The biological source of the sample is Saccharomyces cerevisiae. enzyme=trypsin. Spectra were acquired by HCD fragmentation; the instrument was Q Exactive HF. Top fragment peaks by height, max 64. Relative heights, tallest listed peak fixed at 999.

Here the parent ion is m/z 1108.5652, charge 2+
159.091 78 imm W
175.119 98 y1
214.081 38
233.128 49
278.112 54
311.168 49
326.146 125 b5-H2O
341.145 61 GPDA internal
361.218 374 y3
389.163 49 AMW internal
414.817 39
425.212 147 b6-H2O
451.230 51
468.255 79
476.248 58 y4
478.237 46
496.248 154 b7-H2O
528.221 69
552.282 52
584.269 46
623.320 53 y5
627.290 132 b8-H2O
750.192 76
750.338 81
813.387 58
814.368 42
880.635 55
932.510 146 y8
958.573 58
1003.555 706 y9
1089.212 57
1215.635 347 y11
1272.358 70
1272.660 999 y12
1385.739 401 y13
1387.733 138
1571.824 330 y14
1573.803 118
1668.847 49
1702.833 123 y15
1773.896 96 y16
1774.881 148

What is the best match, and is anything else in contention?
GGAGTVAMWIGPDAPIVFDSVR
Match confidence: near certain, 99%

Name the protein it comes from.
Hydroxymethylglutaryl-CoA synthase (ERG13, P54839), residues 202 to 223.

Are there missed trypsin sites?
No.

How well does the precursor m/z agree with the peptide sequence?
Since the calculated m/z is 1108.5621, the error works out to +2.8 ppm.